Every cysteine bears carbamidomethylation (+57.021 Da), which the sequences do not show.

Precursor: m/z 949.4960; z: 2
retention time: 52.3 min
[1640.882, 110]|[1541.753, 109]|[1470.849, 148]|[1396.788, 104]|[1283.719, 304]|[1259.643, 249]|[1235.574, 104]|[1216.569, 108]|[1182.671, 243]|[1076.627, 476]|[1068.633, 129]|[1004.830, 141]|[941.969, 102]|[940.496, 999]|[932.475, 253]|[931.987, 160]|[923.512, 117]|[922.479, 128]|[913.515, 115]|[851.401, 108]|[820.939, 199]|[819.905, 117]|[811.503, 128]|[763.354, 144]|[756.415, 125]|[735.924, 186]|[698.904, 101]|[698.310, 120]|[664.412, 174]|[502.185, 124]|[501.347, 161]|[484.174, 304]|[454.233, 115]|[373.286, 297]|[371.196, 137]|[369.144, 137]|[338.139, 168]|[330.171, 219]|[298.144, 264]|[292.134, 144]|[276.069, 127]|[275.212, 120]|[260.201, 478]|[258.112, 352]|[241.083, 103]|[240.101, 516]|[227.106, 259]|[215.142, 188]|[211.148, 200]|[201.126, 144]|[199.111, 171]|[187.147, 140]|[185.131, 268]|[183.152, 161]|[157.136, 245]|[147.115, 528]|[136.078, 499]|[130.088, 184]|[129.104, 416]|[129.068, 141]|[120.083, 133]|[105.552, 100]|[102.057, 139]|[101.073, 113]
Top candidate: EQEDLTNKEFYQLLK - high, 99%
Chemical formula: C85H132N20O29 | Precursor mass error: +16.1 ppm | Measured neutral mass: 1896.977 Da | Order not shown by the fragments: E1-Q2, K8-F10
Peak assignments: y_1 (147.115); y_2 (260.201); y_3 (373.286); y_4 (501.347); y_5 (664.412); y_8 (1068.633); y_9 (1182.671); y_10 (1283.719); y_11(2+) (698.904); y_12(2+) (756.415); y_13 (1640.882); y_13(2+) (820.939); b_2 (258.112); b_4 (502.185); b_12(2+) (763.354); b_13(2+) (819.905); y_1-18 (129.104); y_1-17 (130.088); b_2-18 (240.101); b_2-17 (241.083); b_3-18 (369.144); b_4-18 (484.174); b_6-18 (698.310); b_10-18 (1216.569); a_1 (102.057); parent-18(2+) (940.496); internal LT-28 (187.147); internal LT (215.142); internal YQ (292.134); internal DLT (330.171); imm. Q (101.073); imm. F (120.083); imm. Y (136.078)

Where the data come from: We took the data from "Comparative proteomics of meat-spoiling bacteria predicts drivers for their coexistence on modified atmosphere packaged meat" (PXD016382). Experimental condition: material: bacterial cells; medium: meat simulation medium; time: exponential growth phase. The protease used was trypsin. Fragment spectra were generated by HCD and measured on Q Exactive HF-X.